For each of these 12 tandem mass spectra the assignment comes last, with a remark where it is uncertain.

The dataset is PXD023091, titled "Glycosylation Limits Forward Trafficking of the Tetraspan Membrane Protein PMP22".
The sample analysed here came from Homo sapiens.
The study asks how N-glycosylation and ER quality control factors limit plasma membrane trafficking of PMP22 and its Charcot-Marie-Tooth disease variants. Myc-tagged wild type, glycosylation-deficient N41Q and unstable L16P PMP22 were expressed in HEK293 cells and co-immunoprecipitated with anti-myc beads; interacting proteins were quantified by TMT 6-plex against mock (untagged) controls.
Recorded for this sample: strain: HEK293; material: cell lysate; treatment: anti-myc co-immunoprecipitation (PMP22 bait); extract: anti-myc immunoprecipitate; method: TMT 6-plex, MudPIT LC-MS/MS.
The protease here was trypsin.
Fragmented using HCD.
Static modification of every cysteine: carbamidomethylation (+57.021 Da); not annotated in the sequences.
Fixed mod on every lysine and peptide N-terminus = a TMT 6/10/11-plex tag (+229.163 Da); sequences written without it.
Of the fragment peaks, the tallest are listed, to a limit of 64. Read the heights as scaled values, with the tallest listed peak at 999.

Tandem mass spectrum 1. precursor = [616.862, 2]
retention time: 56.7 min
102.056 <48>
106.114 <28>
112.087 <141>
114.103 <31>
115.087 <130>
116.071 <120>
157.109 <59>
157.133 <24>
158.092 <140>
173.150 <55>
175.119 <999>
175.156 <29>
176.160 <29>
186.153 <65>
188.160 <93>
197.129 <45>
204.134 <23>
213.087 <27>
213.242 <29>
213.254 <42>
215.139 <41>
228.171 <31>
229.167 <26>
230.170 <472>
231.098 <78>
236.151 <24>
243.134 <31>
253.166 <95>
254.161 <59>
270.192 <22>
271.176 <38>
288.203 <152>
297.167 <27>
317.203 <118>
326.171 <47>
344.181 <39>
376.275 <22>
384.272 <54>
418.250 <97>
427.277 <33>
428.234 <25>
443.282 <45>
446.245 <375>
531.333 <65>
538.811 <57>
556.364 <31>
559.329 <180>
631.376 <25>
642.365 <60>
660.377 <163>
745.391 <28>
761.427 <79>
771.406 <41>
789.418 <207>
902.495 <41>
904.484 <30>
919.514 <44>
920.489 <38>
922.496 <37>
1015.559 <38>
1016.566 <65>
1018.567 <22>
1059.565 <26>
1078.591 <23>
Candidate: SEITELRR, 99%
Monoisotopic mass: 1231.7087 Da
Source protein: Keratin, type I cytoskeletal 10 (KRT10, P13645)
Taxon: Homo sapiens
Neutral mass: 1231.709 Da
Fragment assignments:
  175.119 y1
  230.170 tag ion
  446.245 b2
  789.418 b5
  559.329 b3
  660.377 b4
  112.087 immonium R-NH3
  158.092 y1-NH3
  317.203 b1
  418.250 a2
  761.427 a5
  231.098 int. TE
  531.333 a3
  642.365 b4-H2O
  157.109 y1-H2O
  102.056 immonium E
  326.171 int. EIT-H2O
  197.129 int. IT-H2O
  902.495 b6
  771.406 b5-H2O
  215.139 int. IT
  344.181 int. EIT
  427.277 y3-NH3
  243.134 int. EI
  213.087 int. TE-H2O
  428.234 b2-H2O
  270.192 int. LR

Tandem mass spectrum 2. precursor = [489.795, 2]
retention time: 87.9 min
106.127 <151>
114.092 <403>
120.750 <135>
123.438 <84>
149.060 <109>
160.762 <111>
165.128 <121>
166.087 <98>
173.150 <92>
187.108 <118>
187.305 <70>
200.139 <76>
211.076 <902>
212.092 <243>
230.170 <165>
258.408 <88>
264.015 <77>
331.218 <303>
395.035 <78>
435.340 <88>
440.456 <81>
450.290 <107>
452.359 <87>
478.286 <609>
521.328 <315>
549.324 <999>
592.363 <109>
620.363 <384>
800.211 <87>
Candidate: TFAALNI, 90%
Monoisotopic mass: 977.5749 Da
Source protein: OTU domain-containing protein 3 (OTUD3, Q5T2D3)
Taxon: Homo sapiens
Neutral mass: 977.575 Da
Fragment assignments:
  549.324 b3
  478.286 b2
  114.092 y1-H2O
  620.363 b4
  521.328 a3
  331.218 b1
  230.170 tag ion
  592.363 a4
  450.290 a2

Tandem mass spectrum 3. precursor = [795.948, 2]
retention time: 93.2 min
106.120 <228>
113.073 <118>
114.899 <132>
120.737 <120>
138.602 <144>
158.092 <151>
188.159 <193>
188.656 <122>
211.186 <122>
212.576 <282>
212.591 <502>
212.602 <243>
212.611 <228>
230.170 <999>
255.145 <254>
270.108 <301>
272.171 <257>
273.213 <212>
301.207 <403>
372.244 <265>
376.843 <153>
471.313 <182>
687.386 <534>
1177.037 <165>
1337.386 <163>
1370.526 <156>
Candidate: AAVSELMQLFPR, 90%
Monoisotopic mass: 1589.8802 Da
Source protein: Winged helix repair factor 1 (WHR1, P49842)
Taxon: Homo sapiens
Neutral mass: 1589.881 Da
Fragment assignments:
  230.170 tag ion
  687.386 b5
  301.207 b1
  372.244 b2
  272.171 y2
  255.145 y2-NH3
  273.213 a1
  471.313 b3
  158.092 y1-NH3

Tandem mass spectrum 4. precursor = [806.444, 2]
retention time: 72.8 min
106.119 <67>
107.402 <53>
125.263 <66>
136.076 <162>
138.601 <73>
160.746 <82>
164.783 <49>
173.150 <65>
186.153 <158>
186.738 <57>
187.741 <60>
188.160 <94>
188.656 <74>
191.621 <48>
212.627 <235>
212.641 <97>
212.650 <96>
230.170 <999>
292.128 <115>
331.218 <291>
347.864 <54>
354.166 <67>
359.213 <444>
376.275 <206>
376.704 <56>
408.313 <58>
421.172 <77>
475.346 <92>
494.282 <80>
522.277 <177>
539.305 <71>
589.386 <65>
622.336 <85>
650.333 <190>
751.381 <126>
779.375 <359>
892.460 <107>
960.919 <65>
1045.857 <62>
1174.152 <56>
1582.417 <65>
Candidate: EYQELMNVK, 99%
Monoisotopic mass: 1610.8744 Da
Neutral mass: 1610.873 Da
Fragment assignments:
  230.170 tag ion
  359.213 b1
  779.375 b4
  331.218 a1
  376.275 y1
  650.333 b3
  522.277 b2
  136.076 immonium Y
  751.381 a4
  292.128 int. YQ
  892.460 b5
  475.346 y2
  622.336 a3
  494.282 a2
  421.172 int. YQE
  589.386 y3

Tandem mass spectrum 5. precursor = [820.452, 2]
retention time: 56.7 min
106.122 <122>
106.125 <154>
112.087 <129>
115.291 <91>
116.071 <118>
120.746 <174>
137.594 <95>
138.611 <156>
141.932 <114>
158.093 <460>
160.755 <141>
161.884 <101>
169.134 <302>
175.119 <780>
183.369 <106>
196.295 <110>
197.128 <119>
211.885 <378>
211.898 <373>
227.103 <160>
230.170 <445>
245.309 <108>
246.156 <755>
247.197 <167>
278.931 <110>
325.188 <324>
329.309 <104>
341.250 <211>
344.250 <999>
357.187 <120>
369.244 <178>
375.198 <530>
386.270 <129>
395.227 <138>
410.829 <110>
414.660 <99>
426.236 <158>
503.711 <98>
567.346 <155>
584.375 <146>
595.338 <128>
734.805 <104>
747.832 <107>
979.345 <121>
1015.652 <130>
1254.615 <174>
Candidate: RPEPVQTLDEAR, 90%
Monoisotopic mass: 1638.8892 Da
Source protein: WD repeat domain-containing protein 83 (WDR83, Q9BRX9)
Taxon: Homo sapiens
Neutral mass: 1638.889 Da
Fragment assignments:
  175.119 y1
  246.156 y2
  375.198 y3
  158.093 y1-NH3
  230.170 tag ion
  325.188 int. PVQ
  1254.615 y11
  426.236 int. PVQT
  584.375 a3
  386.270 b1
  112.087 immonium R-NH3
  595.338 b3-NH3
  357.187 y3-H2O

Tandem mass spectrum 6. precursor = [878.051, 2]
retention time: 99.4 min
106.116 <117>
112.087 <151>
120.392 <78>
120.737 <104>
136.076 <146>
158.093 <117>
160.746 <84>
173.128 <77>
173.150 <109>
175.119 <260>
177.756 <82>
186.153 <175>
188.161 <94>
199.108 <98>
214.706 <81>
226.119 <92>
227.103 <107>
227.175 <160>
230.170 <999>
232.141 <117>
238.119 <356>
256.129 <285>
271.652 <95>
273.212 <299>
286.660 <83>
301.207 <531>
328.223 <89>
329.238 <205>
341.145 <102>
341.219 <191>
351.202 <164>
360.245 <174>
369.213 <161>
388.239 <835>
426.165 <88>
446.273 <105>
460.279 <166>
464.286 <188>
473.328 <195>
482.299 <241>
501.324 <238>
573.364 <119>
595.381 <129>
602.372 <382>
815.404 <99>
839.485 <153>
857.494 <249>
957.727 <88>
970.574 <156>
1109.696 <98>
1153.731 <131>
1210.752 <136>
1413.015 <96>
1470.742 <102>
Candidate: ASITPGTILIILTGR, 99%
Monoisotopic mass: 1754.0869 Da
Source protein: Large ribosomal subunit protein eL6 (RPL6, Q02878)
Taxon: Homo sapiens
Neutral mass: 1754.087 Da
Fragment assignments:
  230.170 tag ion
  388.239 b2
  301.207 b1
  602.372 b4
  238.119 int. TPG-H2O
  273.212 a1
  256.129 int. TPG
  175.119 y1
  857.494 b7
  482.299 int. PGTIL
  501.324 b3
  473.328 a3
  360.245 a2
  369.213 int. ITPG
  970.574 b8
  839.485 b7-H2O
  112.087 immonium R-NH3
  1153.731 y11
  595.381 int. PGTILI
  158.093 y1-NH3
  232.141 y2
  446.273 y4
  328.223 int. TIL

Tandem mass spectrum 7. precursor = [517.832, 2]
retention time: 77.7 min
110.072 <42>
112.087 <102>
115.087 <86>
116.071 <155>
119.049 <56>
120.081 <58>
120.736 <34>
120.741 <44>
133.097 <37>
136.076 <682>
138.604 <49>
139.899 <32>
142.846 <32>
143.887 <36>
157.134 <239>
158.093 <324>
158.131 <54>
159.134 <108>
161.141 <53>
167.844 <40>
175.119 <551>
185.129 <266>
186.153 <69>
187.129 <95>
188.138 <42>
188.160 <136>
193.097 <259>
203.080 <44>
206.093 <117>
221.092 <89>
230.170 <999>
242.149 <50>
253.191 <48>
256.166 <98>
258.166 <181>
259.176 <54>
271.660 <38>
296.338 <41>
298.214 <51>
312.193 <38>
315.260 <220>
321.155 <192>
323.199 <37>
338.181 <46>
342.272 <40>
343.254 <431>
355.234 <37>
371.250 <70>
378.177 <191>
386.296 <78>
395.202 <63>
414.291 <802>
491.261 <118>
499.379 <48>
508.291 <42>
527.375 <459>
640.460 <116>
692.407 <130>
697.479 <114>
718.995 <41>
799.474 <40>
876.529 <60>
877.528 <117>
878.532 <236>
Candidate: IAILGYR, 99%
Monoisotopic mass: 1033.6487 Da
Source protein: GTP-binding protein Rheb (RHEB, Q15382)
Taxon: Homo sapiens
Neutral mass: 1033.649 Da
Fragment assignments:
  230.170 tag ion
  414.291 b2
  136.076 immonium Y
  175.119 y1
  527.375 b3
  343.254 b1
  158.093 y1-NH3
  185.129 int. AI
  193.097 int. GY-CO
  157.134 int. AI-CO
  315.260 a1
  321.155 y2-NH3
  378.177 y3-NH3
  692.407 y6
  491.261 y4-NH3
  640.460 b4
  697.479 b5
  112.087 immonium R-NH3
  221.092 int. GY
  386.296 a2
  395.202 y3
  298.214 int. AIL
  499.379 a3
  338.181 y2
  508.291 y4
  355.234 int. AILG

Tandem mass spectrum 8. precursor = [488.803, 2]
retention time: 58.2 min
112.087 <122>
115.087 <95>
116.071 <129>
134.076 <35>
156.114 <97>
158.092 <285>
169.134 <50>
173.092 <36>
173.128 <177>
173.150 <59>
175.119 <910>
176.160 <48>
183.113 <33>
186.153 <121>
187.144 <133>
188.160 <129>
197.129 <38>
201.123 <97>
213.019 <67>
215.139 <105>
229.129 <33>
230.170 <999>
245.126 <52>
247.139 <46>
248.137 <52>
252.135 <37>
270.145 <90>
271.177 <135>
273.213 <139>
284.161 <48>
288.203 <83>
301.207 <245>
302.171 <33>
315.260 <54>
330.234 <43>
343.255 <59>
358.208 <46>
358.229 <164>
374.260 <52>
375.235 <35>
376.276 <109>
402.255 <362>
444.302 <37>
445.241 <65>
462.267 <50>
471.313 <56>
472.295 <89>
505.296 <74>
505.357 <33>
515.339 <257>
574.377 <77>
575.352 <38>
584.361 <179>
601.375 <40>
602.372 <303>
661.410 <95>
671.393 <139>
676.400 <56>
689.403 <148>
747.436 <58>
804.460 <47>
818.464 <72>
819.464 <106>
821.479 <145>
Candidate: ATLSSIR, 99%
Monoisotopic mass: 975.5916 Da
Source protein: Large ribosomal subunit protein eL28 (RPL28, P46779)
Taxon: Homo sapiens
Neutral mass: 975.591 Da
Fragment assignments:
  230.170 tag ion
  175.119 y1
  402.255 b2
  602.372 b4
  158.092 y1-NH3
  515.339 b3
  301.207 b1
  584.361 b4-H2O
  173.128 int. LS-CO
  689.403 b5
  273.213 a1
  671.393 b5-H2O
  271.177 y2-NH3
  187.144 int. TL-CO
  112.087 immonium R-NH3
  215.139 int. TL
  201.123 int. LS
  661.410 a5
  288.203 y2
  574.377 a4
  445.241 y4-NH3
  676.400 y6
  374.260 a2
  462.267 y4
  284.161 int. TLS-H2O
  358.208 y3-NH3
  197.129 int. TL-H2O
  575.352 y5
  375.235 y3
  183.113 int. LS-H2O
  302.171 int. TLS

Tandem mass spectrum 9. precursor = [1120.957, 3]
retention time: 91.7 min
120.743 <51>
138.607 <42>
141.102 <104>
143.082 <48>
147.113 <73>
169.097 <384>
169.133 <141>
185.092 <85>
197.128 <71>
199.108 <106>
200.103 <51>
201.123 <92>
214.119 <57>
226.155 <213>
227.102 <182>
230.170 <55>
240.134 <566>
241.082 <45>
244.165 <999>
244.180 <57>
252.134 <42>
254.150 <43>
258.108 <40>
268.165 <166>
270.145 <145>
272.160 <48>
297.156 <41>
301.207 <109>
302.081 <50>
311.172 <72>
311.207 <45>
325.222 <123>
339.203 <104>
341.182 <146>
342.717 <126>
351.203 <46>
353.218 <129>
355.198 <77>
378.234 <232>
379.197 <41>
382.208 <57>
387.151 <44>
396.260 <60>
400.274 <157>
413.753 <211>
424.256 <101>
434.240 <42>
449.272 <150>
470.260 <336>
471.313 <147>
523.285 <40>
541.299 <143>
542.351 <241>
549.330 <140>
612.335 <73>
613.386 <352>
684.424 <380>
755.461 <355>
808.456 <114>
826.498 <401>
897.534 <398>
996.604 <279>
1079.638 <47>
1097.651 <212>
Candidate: AVVNAAIPAYHLRDLIKSMLHDDPSR, 60%
Neutral mass: 3359.849 Da
Fragment assignments:
  684.424 b5
  755.461 b6
  613.386 b4
  400.274 b2
  301.207 b1
  230.170 tag ion

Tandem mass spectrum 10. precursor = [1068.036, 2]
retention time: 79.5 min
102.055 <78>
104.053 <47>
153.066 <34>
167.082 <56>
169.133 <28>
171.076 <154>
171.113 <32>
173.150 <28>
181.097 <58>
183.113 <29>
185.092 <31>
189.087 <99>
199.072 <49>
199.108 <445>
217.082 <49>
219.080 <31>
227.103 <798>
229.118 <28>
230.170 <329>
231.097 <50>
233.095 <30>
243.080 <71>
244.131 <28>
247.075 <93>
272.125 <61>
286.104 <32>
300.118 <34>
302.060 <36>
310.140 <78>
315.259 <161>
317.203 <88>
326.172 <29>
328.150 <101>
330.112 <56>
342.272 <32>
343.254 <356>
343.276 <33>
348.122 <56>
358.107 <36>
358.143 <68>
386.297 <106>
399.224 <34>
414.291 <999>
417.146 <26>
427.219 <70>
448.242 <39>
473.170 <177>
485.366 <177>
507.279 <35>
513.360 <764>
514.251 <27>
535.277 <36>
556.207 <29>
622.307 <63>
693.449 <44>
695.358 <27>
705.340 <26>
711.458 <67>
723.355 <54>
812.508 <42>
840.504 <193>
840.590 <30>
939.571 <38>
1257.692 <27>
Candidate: LAVPTEVSTEVPEMDTST, 90%
Monoisotopic mass: 2134.0554 Da
Source protein: Zinc finger protein 593 (ZNF593, O00488)
Taxon: Homo sapiens
Neutral mass: 2134.057 Da
Fragment assignments:
  414.291 b2
  227.103 int. PE
  513.360 b3
  199.108 int. PT
  343.254 b1
  230.170 tag ion
  840.504 b6
  473.170 int. PEMD
  485.366 a3
  315.259 a1
  386.297 a2
  328.150 int. PTE
  189.087 y2-H2O
  247.075 int. MD
  310.140 int. PTE-H2O
  102.055 y1-H2O
  427.219 int. VPTE
  358.143 int. PEM
  711.458 b5
  181.097 int. PT-H2O
  330.112 int. MDT-H2O
  348.122 int. MDT
  231.097 int. TE
  217.082 int. DT
  199.072 int. DT-H2O
  104.053 immonium M
  693.449 b5-H2O
  812.508 a6
  939.571 b7
  171.113 int. AV
  219.080 int. MD-CO
  326.172 int. EVP
  229.118 int. EV
  514.251 int. PTEVS

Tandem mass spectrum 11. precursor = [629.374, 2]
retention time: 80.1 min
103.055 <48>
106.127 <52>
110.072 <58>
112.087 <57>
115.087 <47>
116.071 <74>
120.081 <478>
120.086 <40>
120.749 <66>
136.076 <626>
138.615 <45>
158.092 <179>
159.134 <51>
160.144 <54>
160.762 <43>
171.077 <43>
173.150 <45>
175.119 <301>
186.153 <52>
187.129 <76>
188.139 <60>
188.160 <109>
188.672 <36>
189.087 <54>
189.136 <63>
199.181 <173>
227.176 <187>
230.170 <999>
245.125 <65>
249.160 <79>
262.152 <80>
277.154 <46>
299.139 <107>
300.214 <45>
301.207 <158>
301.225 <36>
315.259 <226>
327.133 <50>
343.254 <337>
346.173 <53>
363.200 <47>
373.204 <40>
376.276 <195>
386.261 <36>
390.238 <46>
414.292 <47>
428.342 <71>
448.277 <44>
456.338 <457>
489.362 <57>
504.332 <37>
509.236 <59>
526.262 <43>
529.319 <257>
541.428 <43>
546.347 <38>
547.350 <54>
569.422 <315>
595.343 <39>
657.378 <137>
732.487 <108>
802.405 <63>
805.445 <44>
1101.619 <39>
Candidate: LLIYYTSR, 99%
Monoisotopic mass: 1256.7332 Da
Neutral mass: 1256.733 Da
Fragment assignments:
  230.170 tag ion
  136.076 immonium Y
  456.338 b2
  343.254 b1
  569.422 b3
  175.119 y1
  315.259 a1
  158.092 y1-NH3
  732.487 b4
  262.152 y2
  428.342 a2
  245.125 y2-NH3
  802.405 y6
  509.236 y4-NH3
  112.087 immonium R-NH3
  346.173 y3-NH3
  363.200 y3
  390.238 int. LIY
  526.262 y4
  541.428 a3

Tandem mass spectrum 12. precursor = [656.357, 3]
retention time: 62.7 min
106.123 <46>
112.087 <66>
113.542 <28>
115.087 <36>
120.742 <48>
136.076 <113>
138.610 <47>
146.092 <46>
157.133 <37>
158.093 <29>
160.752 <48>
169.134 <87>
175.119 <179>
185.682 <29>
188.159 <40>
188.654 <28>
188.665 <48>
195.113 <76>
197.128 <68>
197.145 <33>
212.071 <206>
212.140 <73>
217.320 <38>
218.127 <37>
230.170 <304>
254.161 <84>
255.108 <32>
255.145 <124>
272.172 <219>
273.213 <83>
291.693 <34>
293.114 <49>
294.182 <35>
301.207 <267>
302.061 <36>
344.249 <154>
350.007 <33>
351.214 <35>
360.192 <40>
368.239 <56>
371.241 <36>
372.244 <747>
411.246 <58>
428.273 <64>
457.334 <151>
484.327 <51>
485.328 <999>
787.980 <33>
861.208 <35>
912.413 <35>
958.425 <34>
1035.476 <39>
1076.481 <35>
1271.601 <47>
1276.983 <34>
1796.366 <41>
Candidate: AAIPPPVYEEQDRPR, 90%
Monoisotopic mass: 1966.0475 Da
Source protein: Splicing factor 45 (RBM17, Q96I25)
Taxon: Homo sapiens
Neutral mass: 1966.049 Da
Fragment assignments:
  485.328 b3
  372.244 b2
  230.170 tag ion
  301.207 b1
  272.172 y2
  175.119 y1
  344.249 a2
  457.334 a3
  255.145 y2-NH3
  136.076 immonium Y
  169.134 int. PV-CO
  254.161 y2-H2O
  273.213 a1
  195.113 int. PP
  197.128 int. PV
  112.087 immonium R-NH3
  428.273 y3
  411.246 y3-NH3
  293.114 int. YE
  1271.601 y10-NH3
  360.192 int. PVY
  912.413 y7-NH3
  294.182 int. PPV
  158.093 y1-NH3